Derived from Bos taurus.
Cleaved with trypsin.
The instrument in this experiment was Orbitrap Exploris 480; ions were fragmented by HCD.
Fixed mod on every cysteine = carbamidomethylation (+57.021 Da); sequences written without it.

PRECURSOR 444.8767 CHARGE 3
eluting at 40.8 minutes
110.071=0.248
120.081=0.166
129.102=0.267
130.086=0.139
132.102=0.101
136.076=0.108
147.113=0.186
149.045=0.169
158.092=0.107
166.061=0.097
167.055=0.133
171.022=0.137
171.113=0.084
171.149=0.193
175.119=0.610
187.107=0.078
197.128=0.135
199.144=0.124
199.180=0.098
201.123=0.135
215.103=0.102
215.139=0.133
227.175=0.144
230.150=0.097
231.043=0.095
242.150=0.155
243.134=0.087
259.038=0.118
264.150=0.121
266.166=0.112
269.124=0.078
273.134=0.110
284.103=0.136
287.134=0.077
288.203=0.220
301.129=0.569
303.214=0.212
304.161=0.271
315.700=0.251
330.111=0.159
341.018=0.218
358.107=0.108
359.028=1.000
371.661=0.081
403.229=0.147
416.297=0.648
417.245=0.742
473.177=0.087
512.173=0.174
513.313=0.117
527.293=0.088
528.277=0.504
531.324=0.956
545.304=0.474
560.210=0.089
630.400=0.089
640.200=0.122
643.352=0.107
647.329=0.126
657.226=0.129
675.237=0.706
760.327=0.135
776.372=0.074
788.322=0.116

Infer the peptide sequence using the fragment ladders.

The precursor sits at m/z 444.8767 with charge 3+, so the neutral mass is 1331.608 Da.

Stepping through the y ions from the C-terminus, beginning from water plus a proton (19.018):
y1 175.119: +156.101 = R
y2 304.161: +129.042 = E
y3 417.245: +113.084 = L/I
y4 545.304: +128.059 = Q
Gap between the last y ion and the whole peptide (MH+): 787.31 = an unassigned stretch

b ions in order from the N-terminus, measured from a proton (1.007):
b2 301.129: +300.122 = a gap consistent with H + Y, or N + W
b4 473.177: +172.048 = a gap consistent with D + G
b5 560.210: +87.033 = S
b6 675.237: +115.027 = D
b7 788.322: +113.085 = L/I

So far the sequence reads (300.122 Da)(172.048 Da)SDLQLER, with masses in place of the unread parts. Read L as L or I.

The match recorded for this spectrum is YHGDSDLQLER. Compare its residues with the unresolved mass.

YH accounts for the 300.122 gap (calc. 300.122).
GD accounts for the 172.048 gap (calc. 172.048).
Peptide mass: 1331.611 Da (calculated).

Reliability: 0.99
Ion assignments: y1 (175.119); y2 (304.161); y3 (417.245); y4 (545.304); b2 (301.129); b4 (473.177); b5 (560.210); b6 (675.237); b7 (788.322); y1-NH3 (158.092); y2-NH3 (287.134); y4-H2O (527.293); y4-NH3 (528.277); y4-H2O++ (264.150); b6-H2O (657.226); a2 (273.134); a7 (760.327); Imm-H (110.071); Imm-Y (136.076)